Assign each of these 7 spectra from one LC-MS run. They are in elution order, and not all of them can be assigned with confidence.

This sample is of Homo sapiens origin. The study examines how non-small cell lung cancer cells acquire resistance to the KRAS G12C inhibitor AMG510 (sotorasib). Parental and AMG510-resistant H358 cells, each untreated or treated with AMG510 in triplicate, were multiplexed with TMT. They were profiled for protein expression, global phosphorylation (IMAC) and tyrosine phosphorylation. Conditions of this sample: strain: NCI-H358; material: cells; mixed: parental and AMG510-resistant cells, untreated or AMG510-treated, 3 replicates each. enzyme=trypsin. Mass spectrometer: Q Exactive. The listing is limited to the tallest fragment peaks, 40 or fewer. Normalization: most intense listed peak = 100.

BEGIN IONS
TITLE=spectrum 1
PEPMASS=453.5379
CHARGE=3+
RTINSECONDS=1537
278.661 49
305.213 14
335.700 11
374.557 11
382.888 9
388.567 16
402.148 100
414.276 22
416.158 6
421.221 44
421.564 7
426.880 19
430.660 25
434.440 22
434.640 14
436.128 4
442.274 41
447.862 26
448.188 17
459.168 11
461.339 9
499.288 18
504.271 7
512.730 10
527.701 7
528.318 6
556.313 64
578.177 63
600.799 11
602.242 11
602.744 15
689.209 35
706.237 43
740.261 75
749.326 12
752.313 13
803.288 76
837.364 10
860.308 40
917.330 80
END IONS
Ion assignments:
578.18: y3
706.24: y4
803.29: y5
402.15: y5 2+
860.31: y6
430.66: y6 2+
917.33: y7
459.17: y7 2+
442.27: b1
499.29: b2
556.31: b3
278.66: b3 2+
512.73: b6 2+
689.21: y4-NH3
414.28: a1
528.32: a3
447.86: precursor-NH3 3+
305.21: whole tag
Candidate peptides:
1. [TMTpro]-HGGPQY[Phospho]C[Carbamidomethyl]R (confidence 0.99)

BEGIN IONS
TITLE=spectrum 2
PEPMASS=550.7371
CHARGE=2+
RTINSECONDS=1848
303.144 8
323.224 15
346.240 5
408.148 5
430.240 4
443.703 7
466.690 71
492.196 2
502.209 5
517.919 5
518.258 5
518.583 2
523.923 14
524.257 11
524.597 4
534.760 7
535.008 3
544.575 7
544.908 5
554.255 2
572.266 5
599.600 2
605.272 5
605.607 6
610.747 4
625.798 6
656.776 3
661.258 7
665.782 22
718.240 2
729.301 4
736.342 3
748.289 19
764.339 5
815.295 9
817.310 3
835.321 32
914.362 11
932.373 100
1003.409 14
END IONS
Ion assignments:
502.21: b4
Candidate peptides:
1. [Acetyl]-MGRDT[Phospho]RSR (confidence 0.25)
2. [Acetyl]-MGRDTRS[Phospho]R (confidence 0.20)
Too few site-determining ions to place the modification firmly.

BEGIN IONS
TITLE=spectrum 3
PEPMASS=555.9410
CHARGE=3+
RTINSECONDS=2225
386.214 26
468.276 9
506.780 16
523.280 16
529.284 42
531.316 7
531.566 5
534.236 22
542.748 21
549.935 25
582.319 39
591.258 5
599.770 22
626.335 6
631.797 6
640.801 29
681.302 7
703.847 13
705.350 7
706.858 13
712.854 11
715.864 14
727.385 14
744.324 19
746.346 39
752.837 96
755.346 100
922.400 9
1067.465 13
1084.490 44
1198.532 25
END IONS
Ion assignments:
386.21: y3
1084.49: y8
542.75: y8 2+
1198.53: y9
599.77: y9 2+
468.28: b1
582.32: b2
922.40: b4
640.80: b7 2+
746.35: b9 2+
626.34: y5-NH3
727.39: y6-NH3
1067.47: y8-NH3
534.24: y8-NH3 2+
591.26: y9-NH3 2+
631.80: b7-H2O 2+
523.28: precursor-H3PO4 3+
549.94: precursor-H2O 3+
Candidate peptides:
1. [TMTpro]-YNPY[Phospho]TTRPNR (confidence 0.99)

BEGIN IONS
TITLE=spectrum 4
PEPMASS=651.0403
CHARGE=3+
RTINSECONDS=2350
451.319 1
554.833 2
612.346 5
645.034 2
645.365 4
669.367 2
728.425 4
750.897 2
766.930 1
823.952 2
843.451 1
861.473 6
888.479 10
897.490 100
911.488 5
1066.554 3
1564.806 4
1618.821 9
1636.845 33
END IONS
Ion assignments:
451.32: y1
728.43: y3
843.45: y4
766.93: y8 2+
554.83: b5 2+
612.35: b6 2+
669.37: b7 2+
750.90: b8 2+
645.03: precursor-H2O 3+
645.37: precursor-NH3 3+
Candidate peptides:
1. [TMTpro]-NGK[TMTpro]AEDNYK[TMTpro] (confidence 0.90)

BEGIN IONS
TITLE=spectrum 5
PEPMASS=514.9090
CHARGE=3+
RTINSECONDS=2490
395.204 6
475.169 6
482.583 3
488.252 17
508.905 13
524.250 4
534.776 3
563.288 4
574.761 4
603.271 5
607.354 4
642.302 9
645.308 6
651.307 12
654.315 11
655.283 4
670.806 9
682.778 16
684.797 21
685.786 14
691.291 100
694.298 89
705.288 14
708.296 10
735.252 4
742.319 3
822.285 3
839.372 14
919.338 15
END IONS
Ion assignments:
475.17: y3
735.25: y5
822.29: y6
919.34: y7
534.78: b6 2+
563.29: b7 2+
684.80: b8 2+
607.35: b2-NH3
508.91: precursor-H2O 3+
Candidate peptides:
1. [TMTpro]-YRPSMEGY[Phospho]R (confidence 0.65)
2. [TMTpro]-Y[Phospho]RPSMEGYR (confidence 0.35)
Too few site-determining ions to place the modification firmly.

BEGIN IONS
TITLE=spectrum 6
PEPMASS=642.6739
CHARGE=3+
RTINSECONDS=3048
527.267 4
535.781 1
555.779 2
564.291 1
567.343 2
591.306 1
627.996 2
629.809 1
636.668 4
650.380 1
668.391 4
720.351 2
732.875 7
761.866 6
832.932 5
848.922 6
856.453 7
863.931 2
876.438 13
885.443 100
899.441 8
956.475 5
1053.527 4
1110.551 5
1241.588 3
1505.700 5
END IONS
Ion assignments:
591.31: y5
720.35: y6
535.78: y9 2+
564.29: y10 2+
629.81: y11 2+
761.87: y13 2+
567.34: b2
668.39: b3
856.45: b5
732.88: b10 2+
832.93: b12 2+
956.48: y8-NH3
1053.53: y9-NH3
527.27: y9-NH3 2+
1110.55: y10-NH3
555.78: y10-NH3 2+
1241.59: y11-NH3
1505.70: y13-NH3
650.38: b3-H2O
636.67: precursor-H2O 3+
Candidate peptides:
1. [TMTpro]-VYTMGPPREELSSR (confidence 0.99)

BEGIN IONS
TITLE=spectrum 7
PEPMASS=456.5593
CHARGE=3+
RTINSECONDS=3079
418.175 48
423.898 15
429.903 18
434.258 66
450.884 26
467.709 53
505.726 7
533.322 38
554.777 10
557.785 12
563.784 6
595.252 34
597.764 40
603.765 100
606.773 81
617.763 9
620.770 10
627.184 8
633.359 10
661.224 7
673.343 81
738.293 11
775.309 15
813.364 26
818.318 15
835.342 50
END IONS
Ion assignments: no assignments
Candidate peptides: no peptide assigned